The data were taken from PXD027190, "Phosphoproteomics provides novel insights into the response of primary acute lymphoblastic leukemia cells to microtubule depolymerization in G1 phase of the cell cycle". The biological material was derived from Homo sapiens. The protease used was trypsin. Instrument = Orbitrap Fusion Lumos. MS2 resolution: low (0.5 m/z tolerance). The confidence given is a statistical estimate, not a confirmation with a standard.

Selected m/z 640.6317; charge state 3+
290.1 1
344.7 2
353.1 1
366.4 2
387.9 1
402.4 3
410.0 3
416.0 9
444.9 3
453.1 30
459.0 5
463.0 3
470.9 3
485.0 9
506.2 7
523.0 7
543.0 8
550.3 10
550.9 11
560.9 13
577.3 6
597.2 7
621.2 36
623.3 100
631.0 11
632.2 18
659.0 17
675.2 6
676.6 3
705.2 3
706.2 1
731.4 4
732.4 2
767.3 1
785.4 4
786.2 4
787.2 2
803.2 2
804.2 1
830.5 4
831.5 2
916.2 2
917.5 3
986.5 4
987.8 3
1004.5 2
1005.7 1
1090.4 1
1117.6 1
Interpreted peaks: 675.2 y(5); 402.4 y(6)²⁺; 459.0 y(7)²⁺; 1090.4 y(9); 731.4 b(4); 830.5 b(5); 416.0 b(5)²⁺; 917.5 b(6); 1004.5 b(7); 1117.6 b(8); 623.3 b(9)²⁺; 659.0 b(10)²⁺; 506.2 y(4)-H3PO4; 577.3 y(5)-H3PO4; 705.2 y(6)-H3PO4; 785.4 y(6)-H2O; 786.2 y(6)-NH3; 410.0 y(7)-H3PO4²⁺; 676.6 y(12)-H3PO4²⁺; 550.3 b(8)-H2O²⁺; 453.1 y(8)-H3PO4²⁺ or b(2)-H2O; 706.2 y(6)-H3PO4 iso1; 732.4 b(4) iso1; 787.2 y(6)-NH3 iso1; 831.5 b(5) iso1
Proposed peptides:
1. [TMT6plex]-LQEMVSSIQAS[Phospho]M[Oxidation]DR - 0.99
Chemical formula: C72[13C]4H132N20[15N]O30PS2
Theoretical neutral mass: 1918.8733 Da
Precursor error: +0.0 ppm
Explained intensity: 61%
Bonds covered: 7 of 13
Protein's organism: Homo sapiens
Measured neutral mass: 1918.873 Da
Residues the ladder does not order: L1-M4, S11-R14